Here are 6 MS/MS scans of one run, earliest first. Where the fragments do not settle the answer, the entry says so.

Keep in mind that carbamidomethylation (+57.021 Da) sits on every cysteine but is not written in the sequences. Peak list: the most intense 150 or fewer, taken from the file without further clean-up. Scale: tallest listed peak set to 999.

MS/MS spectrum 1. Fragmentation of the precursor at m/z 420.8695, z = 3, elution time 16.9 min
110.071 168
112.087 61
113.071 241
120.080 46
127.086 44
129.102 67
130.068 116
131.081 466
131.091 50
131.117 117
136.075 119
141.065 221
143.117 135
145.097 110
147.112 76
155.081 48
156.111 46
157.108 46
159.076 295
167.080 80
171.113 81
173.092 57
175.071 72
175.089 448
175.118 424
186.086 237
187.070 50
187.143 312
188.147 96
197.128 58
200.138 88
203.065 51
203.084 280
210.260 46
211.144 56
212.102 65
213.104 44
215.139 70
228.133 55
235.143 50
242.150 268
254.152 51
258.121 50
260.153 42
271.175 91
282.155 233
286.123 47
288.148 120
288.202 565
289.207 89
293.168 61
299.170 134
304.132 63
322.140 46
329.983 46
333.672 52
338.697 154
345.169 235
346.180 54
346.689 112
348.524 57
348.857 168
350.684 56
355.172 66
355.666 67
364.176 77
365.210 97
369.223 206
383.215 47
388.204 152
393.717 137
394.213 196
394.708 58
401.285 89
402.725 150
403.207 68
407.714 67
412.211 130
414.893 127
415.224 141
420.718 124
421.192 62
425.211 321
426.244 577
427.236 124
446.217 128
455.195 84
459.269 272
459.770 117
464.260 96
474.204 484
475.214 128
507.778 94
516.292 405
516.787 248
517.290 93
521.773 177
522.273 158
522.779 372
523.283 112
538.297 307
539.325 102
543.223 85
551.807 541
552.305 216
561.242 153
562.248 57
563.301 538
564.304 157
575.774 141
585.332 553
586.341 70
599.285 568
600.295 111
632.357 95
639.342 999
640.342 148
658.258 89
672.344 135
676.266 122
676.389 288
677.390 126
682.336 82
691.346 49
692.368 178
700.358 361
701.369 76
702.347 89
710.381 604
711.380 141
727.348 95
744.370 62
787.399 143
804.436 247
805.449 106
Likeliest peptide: RMGESDD[-18.0106]SILR 0.50; or RMGESDDS[-18.0106]ILR 0.40
Peak labels (first sequence): 175.118 y1; 288.202 y2; 401.285 y3; 585.332 y5; 293.168 y5(2+); 700.358 y6; 350.684 y6(2+); 787.399 y7; 288.148 b2; 345.169 b3; 474.204 b4; 561.242 b5; 676.266 b6; 157.108 y1-18; 271.175 y2-17; 543.223 b5-18; 658.258 b6-18; 260.153 a2; 446.217 a4; 112.087 immonium R-17; 289.207 y2 iso1; 562.248 b5 iso1; 586.341 y5 iso1

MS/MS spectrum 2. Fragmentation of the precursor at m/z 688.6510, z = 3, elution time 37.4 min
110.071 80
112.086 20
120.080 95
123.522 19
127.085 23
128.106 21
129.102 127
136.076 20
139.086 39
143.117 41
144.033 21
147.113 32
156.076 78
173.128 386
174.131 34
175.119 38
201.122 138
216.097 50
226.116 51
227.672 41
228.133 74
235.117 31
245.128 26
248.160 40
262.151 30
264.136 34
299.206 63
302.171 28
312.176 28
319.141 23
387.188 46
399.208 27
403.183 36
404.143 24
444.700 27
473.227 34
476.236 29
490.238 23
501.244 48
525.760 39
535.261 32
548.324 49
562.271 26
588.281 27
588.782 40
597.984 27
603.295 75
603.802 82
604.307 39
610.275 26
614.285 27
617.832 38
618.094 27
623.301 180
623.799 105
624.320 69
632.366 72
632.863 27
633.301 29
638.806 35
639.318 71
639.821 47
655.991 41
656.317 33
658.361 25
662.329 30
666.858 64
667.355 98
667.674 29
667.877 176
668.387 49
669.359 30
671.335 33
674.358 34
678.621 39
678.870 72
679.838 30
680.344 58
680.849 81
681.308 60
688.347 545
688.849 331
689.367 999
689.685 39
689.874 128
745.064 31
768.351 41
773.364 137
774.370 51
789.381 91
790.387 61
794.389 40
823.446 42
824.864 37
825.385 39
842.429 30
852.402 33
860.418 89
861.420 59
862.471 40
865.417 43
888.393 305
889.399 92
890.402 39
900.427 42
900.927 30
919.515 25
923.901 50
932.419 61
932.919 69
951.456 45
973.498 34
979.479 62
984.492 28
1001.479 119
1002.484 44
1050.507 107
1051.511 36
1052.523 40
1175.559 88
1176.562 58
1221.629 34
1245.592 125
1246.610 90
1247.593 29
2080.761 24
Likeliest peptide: SITNNSSDPFLN[+0.9840]GGPYHSR 0.99
Peak labels: 175.119 y1; 262.151 y2; 399.208 y3; 562.271 y4; 773.364 y7; 387.188 y7(2+); 888.393 y8; 444.700 y8(2+); 1001.479 y9; 501.244 y9(2+); 1245.592 y11; 623.301 y11(2+); 824.864 y15(2+); 932.419 y17(2+); 201.122 b2; 302.171 b3; 245.128 y2-17; 923.901 y17-17(2+); 173.128 a2; 404.143 int. NSSD; 110.071 immonium H; 112.086 immonium R-17; 120.080 immonium F; 136.076 immonium Y; 174.131 a2 iso1; 623.799 y11(2+) iso1; 774.370 y7 iso1; 889.399 y8 iso1; 890.402 y8 iso2; 932.919 y17(2+) iso1; 1002.484 y9 iso1

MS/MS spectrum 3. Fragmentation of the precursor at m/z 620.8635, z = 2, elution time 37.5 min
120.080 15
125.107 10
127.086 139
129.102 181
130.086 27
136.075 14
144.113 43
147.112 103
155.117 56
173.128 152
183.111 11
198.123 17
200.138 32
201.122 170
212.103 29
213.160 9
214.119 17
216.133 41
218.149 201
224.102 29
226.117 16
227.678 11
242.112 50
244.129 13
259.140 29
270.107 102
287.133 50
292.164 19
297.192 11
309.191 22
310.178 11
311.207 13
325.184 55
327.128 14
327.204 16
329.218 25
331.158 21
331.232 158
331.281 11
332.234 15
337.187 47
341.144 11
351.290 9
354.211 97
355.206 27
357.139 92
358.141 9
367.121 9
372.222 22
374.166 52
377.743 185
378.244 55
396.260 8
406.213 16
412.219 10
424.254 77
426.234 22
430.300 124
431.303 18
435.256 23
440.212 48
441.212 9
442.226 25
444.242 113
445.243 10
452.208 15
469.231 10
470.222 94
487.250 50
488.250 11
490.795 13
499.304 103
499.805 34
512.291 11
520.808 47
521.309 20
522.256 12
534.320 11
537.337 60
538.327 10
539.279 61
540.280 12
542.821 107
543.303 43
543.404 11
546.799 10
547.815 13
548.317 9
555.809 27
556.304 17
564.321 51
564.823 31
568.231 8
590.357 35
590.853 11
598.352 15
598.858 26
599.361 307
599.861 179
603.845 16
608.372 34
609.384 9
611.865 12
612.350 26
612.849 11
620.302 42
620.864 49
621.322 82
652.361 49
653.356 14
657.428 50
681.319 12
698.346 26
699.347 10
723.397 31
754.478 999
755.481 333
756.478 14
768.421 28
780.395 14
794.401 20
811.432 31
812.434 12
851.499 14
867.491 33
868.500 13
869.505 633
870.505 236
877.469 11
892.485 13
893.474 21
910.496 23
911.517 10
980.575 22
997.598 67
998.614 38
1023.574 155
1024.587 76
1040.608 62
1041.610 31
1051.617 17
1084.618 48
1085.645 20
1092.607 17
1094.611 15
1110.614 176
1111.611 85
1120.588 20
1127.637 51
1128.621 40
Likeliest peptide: [+43.0058]-LSKDPNIVIAK 0.40; or other 0.60
Peak labels: 147.112 y1; 218.149 y2; 331.232 y3; 430.300 y4; 657.428 y6; 329.218 y6(2+); 754.478 y7; 377.743 y7(2+); 869.505 y8; 435.256 y8(2+); 997.598 y9; 499.304 y9(2+); 1084.618 y10; 542.821 y10(2+); 244.129 b2; 372.222 b3; 487.250 b4; 698.346 b6; 811.432 b7; 406.213 b7(2+); 910.496 b8; 1023.574 b9; 512.291 b9(2+); 1094.611 b10; 547.815 b10(2+); 130.086 y1-17; 200.138 y2-18; 201.122 y2-17; 851.499 y8-18; 980.575 y9-17; 490.795 y9-17(2+); 226.117 b2-18; 354.211 b3-18; 470.222 b4-17; 681.319 b6-17; 794.401 b7-17; 892.485 b8-18; 893.474 b8-17; 129.102 a1; 216.133 a2; 611.865 precursor-18(2+); 612.350 precursor-17(2+); 620.864 precursor(2+); 212.103 int. PN; 213.160 int. IV; 325.184 int. PNI; 327.128 int. DPN; 327.204 int. NIV; 331.158 int. SKD; 424.254 int. PNIV; 440.212 int. DPNI; 537.337 int. PNIVI; 608.372 int. PNIVIA; 332.234 y3 iso1; 378.244 y7(2+) iso1; 431.303 y4 iso1; 441.212 int. DPNI iso1; 488.250 b4 iso1; 499.805 y9(2+) iso1; 548.317 b10(2+) iso1; 612.849 precursor-17(2+) iso1; 699.347 b6 iso1; 755.481 y7 iso1; 756.478 y7 iso2; 812.434 b7 iso1; 870.505 y8 iso1

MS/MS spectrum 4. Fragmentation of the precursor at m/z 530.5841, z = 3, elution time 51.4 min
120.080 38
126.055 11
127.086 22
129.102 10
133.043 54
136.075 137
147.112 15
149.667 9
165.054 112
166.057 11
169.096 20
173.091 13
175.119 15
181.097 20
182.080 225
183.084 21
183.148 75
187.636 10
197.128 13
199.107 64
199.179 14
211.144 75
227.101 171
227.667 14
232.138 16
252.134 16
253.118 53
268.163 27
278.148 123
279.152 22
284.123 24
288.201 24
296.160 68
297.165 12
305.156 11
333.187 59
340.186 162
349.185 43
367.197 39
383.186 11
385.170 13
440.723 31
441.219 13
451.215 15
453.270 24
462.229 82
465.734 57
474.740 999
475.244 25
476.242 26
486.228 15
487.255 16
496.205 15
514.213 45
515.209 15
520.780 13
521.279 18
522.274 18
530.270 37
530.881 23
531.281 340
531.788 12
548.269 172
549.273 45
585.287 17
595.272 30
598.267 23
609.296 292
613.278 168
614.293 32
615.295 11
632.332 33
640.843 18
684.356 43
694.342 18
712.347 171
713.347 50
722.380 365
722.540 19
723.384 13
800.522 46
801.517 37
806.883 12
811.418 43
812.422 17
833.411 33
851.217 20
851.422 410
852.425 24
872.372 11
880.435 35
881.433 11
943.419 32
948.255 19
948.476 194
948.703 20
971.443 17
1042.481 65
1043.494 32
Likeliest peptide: VPADTEVVCAPPTAY 0.99
Peak labels: 182.080 y1; 253.118 y2; 451.215 y4; 548.269 y5; 197.128 b2; 268.163 b3; 383.186 b4; 613.278 b6; 712.347 b7; 811.418 b8; 971.443 b9; 1042.481 b10; 595.272 b6-18; 694.342 b7-18; 585.287 a6; 684.356 a7; 278.148 int. PPT-18; 284.123 int. PAD; 296.160 int. PPT; 367.197 int. APPT; 385.170 int. PADT; 514.213 int. PADTE; 133.043 immonium C(cam); 136.075 immonium Y; 183.084 y1 iso1; 279.152 int. PPT-18 iso1; 297.165 int. PPT iso1; 549.273 y5 iso1; 713.347 b7 iso1; 812.422 b8 iso1; 1043.494 b10 iso1

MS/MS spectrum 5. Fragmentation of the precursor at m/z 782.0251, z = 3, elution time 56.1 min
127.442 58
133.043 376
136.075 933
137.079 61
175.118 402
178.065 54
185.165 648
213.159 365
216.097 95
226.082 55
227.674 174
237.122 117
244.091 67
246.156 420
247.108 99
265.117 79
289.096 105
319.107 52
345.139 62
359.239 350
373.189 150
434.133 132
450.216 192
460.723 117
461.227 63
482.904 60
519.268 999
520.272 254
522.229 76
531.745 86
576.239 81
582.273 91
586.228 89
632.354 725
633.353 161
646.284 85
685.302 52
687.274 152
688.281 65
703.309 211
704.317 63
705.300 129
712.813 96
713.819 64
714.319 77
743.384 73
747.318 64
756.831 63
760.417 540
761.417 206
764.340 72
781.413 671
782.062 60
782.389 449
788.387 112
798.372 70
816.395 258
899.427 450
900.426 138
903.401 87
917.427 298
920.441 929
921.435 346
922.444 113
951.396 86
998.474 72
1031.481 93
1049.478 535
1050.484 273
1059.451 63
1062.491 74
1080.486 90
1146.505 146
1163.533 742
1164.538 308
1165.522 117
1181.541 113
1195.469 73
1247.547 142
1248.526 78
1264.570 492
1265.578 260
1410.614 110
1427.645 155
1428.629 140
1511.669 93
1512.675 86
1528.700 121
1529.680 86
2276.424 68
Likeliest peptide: LVCGTDGLTYTNECQLCLAR 0.99
Peak labels: 175.118 y1; 246.156 y2; 359.239 y3; 519.268 y4; 632.354 y5; 760.417 y6; 920.441 y7; 460.723 y7(2+); 1049.478 y8; 1163.533 y9; 582.273 y9(2+); 1264.570 y10; 1427.645 y11; 714.319 y11(2+); 1528.700 y12; 213.159 b2; 373.189 b3; 646.284 b6; 703.309 b7; 816.395 b8; 917.427 b9; 1080.486 b10; 1181.541 b11; 743.384 y6-17; 903.401 y7-17; 1031.481 y8-18; 1146.505 y9-17; 1247.547 y10-17; 1410.614 y11-17; 1511.669 y12-17; 685.302 b7-18; 798.372 b8-18; 899.427 b9-18; 1062.491 b10-18; 185.165 a2; 216.097 int. TN; 226.082 int. NE-18; 237.122 int. TY-28; 244.091 int. NE; 247.108 int. TY-18; 265.117 int. TY; 289.096 int. CQ; 319.107 int. CGT; 345.139 int. TNE; 434.133 int. CGTD; 133.043 immonium C(cam); 136.075 immonium Y; 137.079 immonium Y iso1; 461.227 y7(2+) iso1; 520.272 y4 iso1; 633.353 y5 iso1; 704.317 b7 iso1; 761.417 y6 iso1; 900.426 b9-18 iso1; 1050.484 y8 iso1; 1164.538 y9 iso1; 1265.578 y10 iso1; 1512.675 y12-17 iso1

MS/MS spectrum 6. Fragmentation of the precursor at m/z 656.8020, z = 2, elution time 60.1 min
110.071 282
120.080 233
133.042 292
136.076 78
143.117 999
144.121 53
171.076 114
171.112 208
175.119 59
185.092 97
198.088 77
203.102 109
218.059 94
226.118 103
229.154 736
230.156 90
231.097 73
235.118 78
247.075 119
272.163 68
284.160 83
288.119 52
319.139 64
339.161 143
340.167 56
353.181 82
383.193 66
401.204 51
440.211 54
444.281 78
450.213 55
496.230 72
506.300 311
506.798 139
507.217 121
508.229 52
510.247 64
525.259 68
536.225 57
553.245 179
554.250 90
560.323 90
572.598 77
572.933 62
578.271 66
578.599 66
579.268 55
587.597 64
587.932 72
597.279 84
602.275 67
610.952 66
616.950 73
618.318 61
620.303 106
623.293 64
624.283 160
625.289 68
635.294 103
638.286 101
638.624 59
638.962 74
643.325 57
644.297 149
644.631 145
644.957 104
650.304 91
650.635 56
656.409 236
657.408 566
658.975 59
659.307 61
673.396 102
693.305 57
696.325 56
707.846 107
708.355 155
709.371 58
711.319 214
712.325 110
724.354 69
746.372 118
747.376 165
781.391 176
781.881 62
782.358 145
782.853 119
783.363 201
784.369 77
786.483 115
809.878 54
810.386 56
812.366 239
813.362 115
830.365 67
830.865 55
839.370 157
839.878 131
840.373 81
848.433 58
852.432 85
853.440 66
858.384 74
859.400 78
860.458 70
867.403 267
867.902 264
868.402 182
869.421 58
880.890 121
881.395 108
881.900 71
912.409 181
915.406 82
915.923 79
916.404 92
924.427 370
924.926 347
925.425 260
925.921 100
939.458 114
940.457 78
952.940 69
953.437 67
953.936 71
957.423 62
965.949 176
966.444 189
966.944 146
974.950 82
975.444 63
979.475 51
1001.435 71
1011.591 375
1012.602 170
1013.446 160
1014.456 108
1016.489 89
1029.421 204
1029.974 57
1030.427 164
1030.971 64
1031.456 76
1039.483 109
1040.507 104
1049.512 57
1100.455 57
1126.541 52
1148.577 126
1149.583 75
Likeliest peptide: ADLTEYLSTHY 0.90
Peak labels: 319.139 y2; 507.217 y4; 620.303 y5; 783.363 y6; 912.409 y7; 1013.446 y8; 1126.541 y9; 401.204 b4; 693.305 b6; 383.193 b4-18; 272.163 a3; 110.071 immonium H; 136.076 immonium Y; 784.369 y6 iso1; 1014.456 y8 iso1

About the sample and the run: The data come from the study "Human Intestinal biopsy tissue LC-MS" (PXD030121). The specimen is from Homo sapiens. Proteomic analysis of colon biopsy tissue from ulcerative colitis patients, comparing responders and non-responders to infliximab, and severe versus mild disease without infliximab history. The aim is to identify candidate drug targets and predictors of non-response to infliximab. Sample details: material: colon biopsy tissue; clinical group: severe ulcerative colitis; treatment: none (no infliximab history). Proteolysis: trypsin. Instrument: Orbitrap Exploris 480; fragmentation: HCD.